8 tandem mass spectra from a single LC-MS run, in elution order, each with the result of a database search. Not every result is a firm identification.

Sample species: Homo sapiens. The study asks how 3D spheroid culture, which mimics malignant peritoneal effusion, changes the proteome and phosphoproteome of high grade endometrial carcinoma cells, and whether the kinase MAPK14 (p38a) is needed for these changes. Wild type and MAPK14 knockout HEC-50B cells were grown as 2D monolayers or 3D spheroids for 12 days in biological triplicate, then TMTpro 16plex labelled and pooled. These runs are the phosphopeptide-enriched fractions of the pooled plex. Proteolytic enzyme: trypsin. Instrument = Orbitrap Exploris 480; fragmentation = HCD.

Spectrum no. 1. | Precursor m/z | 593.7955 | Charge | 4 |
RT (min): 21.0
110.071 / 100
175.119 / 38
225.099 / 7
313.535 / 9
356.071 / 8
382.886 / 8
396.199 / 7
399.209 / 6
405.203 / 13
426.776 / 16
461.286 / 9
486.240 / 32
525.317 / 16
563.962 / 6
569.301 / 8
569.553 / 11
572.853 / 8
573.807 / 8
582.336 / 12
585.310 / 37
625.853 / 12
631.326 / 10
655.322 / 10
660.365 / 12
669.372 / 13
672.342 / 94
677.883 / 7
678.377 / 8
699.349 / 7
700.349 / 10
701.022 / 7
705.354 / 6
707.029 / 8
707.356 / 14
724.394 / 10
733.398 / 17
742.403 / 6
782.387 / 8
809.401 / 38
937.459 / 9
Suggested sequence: (tmtpro)-K(tmtpro)DS(ph)QNSSQHSVSSHR (firm, 99%)
Fragment matches: 110.071: H immonium | 175.119: y1 | 225.099: internal-HS | 396.199: y7-18^2 | 399.209: y3 | 405.203: y7^2 | 426.776: b2^2 | 461.286: b3-98^2 | 486.240: y4 | 525.317: b4-98^2 | 569.301: prec-98^4 | 569.553: prec-98^4 isotope | 582.336: b5-98^2 | 585.310: y5 | 625.853: b6-98^2 | 631.326: b5^2 | 655.322: y6-17 | 669.372: b7-98^2 | 672.342: y6 | 733.398: b8-98^2 | 782.387: b8^2 | 809.401: y7 | 937.459: y8

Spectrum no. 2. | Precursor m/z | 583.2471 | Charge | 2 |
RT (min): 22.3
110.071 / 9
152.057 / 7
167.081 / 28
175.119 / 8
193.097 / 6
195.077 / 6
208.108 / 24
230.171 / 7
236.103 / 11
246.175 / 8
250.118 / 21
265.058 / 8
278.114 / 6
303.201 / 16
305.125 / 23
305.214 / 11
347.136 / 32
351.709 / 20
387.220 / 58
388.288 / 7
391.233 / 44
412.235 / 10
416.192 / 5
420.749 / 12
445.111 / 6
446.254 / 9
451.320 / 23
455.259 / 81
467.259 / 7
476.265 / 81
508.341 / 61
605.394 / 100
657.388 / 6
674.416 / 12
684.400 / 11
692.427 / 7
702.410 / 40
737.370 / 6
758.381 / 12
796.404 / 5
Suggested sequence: (ac)-S(ph)S(ph)PSPGK(tmtpro) (fair, 75%); or (ac)-SS(ph)PS(ph)PGK(tmtpro) (speculative, 20%)
Same sequence; the site is what is uncertain.
Fragment matches, assuming the first: 305.214: cleaved tag | 451.320: y1 | 508.341: y2 | 605.394: y3 | 674.416: y4-18 | 692.427: y4

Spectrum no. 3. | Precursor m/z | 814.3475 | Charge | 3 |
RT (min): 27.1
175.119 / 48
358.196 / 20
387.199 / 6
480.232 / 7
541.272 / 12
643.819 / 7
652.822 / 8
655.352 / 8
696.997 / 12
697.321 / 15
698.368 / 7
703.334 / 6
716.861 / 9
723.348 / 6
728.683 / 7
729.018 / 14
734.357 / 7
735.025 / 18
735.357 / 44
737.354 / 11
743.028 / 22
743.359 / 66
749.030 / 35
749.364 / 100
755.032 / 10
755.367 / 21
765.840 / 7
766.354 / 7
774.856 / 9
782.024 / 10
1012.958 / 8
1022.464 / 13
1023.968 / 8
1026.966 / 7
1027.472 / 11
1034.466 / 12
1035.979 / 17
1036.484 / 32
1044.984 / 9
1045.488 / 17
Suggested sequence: (tmtpro)-AS(ph)VRGSS(ph)EEDEDARTPDR (speculative, 25%); or (tmtpro)-AS(ph)VRGS(ph)SEEDEDARTPDR (speculative, 20%); or (tmtpro)-ASVRGS(ph)S(ph)EEDEDARTPDR (speculative, 15%); or (tmtpro)-AS(ph)VRGSSEEDEDART(ph)PDR (speculative, 15%)
Same sequence; the site is what is uncertain.
Fragment matches, assuming the first: 175.119: y1 | 358.196: y6^2 | 387.199: y3 | 480.232: y8^2 | 698.368: y6-17 | 1027.472: b16-98^2

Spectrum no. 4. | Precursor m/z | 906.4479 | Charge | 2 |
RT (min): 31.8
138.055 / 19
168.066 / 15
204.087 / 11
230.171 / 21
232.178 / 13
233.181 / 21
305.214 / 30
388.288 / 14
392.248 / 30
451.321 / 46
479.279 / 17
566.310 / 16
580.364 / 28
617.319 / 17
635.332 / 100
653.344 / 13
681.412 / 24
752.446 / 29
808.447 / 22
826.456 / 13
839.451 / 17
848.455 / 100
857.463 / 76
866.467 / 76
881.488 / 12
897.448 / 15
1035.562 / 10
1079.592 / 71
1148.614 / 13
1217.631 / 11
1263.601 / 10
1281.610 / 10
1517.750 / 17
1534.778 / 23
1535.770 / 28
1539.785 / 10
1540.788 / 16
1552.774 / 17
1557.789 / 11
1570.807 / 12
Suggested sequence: (tmtpro)-SSSS(ph)PTEATEK(tmtpro) (good, 95%)
Fragment matches: 305.214: cleaved tag | 392.248: b1 | 451.321: y1 | 479.279: b2 | 566.310: b3 | 580.364: y2 | 635.332: b4-98 | 681.412: y3 | 752.446: y4 | 857.463: prec-98^2 | 881.488: y5 | 897.448: prec-18^2 | 1079.592: y7 | 1148.614: y8-98 | 1263.601: b10-98

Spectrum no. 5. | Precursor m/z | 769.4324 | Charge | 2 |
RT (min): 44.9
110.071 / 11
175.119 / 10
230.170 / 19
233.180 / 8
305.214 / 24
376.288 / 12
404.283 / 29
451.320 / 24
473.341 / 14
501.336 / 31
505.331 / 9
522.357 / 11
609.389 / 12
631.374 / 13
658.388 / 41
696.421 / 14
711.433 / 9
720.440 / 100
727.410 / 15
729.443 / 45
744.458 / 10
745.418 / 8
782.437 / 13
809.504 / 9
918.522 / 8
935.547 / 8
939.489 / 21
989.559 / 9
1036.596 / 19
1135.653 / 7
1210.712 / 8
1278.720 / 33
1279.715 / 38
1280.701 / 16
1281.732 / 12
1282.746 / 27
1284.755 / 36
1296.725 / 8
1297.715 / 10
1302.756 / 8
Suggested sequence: (tmtpro)-VTGS(ph)LSSAK(tmtpro) (good, 90%)
Fragment matches: 305.214: cleaved tag | 376.288: a1 | 404.283: b1 | 451.320: y1 | 505.331: b2 | 522.357: y2 | 609.389: y3 | 631.374: b4-98 | 696.421: y4 | 720.440: prec-98^2 | 744.458: b5-98 | 809.504: y5 | 918.522: b7-98 | 935.547: y7-98 | 989.559: b8-98 | 1036.596: y8-98

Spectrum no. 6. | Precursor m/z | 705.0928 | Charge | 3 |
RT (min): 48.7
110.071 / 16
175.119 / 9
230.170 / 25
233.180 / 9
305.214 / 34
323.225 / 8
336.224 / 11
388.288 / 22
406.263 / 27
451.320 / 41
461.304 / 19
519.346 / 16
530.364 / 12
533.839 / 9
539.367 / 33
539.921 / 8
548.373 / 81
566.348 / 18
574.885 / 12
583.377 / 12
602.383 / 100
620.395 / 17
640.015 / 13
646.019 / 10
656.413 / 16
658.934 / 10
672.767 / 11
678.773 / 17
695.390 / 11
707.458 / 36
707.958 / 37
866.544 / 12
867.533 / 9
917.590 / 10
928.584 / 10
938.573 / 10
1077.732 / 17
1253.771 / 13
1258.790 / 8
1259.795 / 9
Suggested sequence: (tmtpro)-TIT(ph)PPAAPK(tmtpro)PK(tmtpro) (firm, 99%)
Fragment matches: 305.214: cleaved tag | 406.263: b1 | 451.320: y1 | 519.346: b2 | 530.364: y2-18 | 539.367: y4^2 | 548.373: y2 | 574.885: y5^2 | 602.383: b3-98 | 658.934: y7^2 | 707.458: y8^2 | 707.958: y8^2 isotope | 866.544: internal-PPAAPK(tmtpro) | 867.533: b6-98 | 938.573: b7-98 | 1077.732: y4

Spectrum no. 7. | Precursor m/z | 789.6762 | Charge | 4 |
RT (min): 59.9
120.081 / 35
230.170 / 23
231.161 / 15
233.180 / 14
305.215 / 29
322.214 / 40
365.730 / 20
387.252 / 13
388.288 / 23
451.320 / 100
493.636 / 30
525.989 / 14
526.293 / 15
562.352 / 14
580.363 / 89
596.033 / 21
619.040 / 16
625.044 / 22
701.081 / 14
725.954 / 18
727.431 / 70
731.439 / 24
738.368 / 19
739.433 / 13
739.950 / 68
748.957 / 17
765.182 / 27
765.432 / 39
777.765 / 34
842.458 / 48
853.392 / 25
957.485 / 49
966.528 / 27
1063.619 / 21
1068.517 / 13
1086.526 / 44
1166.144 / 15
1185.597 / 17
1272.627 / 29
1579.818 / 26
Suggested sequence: (tmtpro)-RLS(ph)SASTGK(tmtpro)PPLSVEDDFEK(tmtpro) (good, 90%)
Fragment matches: 120.081: F immonium | 231.161: b1^2 | 305.215: cleaved tag | 322.214: b3-98^2 | 365.730: b4-98^2 | 451.320: y1 | 526.293: b9^3 | 562.352: y2-18 | 580.363: y2 | 727.431: y3 | 739.950: b9-98^2 | 765.182: prec-98^4 | 765.432: prec-98^4 isotope | 842.458: y4 | 957.485: y5 | 1068.517: y6-18 | 1086.526: y6 | 1166.144: b17-98^2 | 1185.597: y7 | 1272.627: y8 | 1579.818: y11

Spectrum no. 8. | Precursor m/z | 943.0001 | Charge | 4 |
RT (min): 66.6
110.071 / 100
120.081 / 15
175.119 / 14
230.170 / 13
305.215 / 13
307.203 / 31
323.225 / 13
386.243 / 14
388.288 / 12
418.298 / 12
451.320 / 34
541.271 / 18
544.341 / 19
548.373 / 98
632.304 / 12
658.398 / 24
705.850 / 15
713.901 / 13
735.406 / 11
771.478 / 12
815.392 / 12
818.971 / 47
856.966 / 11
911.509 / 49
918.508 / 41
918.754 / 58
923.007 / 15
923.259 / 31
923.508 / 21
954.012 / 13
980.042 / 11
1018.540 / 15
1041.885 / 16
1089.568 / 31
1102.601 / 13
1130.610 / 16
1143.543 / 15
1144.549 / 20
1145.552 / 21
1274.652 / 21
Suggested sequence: (tmtpro)-NRT(ph)LPDLSEVGPFHGQPLGPGLRPGEDPK(tmtpro) (good, 90%)
Fragment matches: 110.071: H immonium | 120.081: F immonium | 305.215: cleaved tag | 386.243: b4-98^2 | 451.320: y1 | 541.271: b6^2 | 548.373: y2 | 658.398: b3-98 | 705.850: b9^2 | 713.901: y11^2 | 771.478: b4-98 | 818.971: y13^2 | 856.966: b13-98^2 | 911.509: y15^2 | 918.508: prec-98^4 | 918.754: prec-98^4 isotope | 954.012: b15-98^2 | 980.042: y16^2 | 1130.610: y19^2